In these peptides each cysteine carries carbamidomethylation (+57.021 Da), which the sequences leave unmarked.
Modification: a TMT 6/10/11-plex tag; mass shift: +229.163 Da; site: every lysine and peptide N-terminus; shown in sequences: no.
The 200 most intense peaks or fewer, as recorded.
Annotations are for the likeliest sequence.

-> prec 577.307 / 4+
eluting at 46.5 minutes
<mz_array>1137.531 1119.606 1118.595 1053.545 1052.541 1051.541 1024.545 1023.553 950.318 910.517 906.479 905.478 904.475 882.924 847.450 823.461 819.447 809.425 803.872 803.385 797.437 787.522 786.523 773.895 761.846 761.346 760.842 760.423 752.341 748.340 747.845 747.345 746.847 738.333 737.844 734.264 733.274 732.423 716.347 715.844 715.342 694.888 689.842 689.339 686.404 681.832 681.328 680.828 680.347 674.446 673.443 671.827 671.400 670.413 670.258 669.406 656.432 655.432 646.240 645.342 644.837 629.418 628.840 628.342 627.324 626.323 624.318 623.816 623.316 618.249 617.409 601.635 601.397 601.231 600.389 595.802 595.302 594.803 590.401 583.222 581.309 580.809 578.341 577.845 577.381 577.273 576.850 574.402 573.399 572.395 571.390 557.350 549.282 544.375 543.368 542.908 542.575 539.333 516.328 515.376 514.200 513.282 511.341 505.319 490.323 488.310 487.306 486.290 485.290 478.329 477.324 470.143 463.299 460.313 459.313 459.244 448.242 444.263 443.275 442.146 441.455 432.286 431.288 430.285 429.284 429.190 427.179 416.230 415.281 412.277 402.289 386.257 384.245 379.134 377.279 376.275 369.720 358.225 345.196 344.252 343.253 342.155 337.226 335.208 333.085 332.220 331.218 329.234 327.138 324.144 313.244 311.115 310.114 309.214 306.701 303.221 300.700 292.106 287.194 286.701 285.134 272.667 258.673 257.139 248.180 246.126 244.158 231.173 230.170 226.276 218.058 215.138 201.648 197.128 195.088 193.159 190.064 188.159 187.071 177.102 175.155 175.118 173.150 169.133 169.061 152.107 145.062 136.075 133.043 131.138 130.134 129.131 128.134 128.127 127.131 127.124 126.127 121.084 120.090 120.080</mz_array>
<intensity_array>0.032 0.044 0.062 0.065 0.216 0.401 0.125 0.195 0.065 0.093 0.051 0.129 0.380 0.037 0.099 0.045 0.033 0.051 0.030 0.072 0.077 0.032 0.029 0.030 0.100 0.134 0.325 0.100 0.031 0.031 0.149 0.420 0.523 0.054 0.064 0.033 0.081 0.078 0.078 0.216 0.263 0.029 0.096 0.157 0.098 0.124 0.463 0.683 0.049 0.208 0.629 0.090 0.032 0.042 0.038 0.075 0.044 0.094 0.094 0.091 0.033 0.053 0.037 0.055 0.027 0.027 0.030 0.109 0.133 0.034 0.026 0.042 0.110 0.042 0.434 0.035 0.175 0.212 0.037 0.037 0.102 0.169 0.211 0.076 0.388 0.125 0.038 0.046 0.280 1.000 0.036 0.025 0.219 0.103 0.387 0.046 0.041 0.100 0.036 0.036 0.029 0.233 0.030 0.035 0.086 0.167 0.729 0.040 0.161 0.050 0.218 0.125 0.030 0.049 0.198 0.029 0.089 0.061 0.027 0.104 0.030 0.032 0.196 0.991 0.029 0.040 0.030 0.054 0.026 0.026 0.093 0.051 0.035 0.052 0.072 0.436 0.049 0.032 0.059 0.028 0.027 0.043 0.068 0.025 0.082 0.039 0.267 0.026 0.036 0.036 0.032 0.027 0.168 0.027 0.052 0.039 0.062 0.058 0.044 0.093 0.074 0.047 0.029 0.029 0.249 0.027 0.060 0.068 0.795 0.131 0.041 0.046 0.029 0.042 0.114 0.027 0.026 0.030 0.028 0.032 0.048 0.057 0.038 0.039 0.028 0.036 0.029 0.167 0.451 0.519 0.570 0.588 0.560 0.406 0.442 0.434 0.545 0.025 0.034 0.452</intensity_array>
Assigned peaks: -
Candidate: unidentified
Observed mass: 2305.199 Da

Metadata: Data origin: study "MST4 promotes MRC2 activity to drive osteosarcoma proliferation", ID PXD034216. The sample was prepared from Homo sapiens. The sample: strain: SaOS-2; material: osteosarcoma cells; tmt mix: MST4 overexpression and empty vector control, three replicates each. Digestion: trypsin. Acquisition details: instrument Orbitrap Fusion, fragmentation HCD.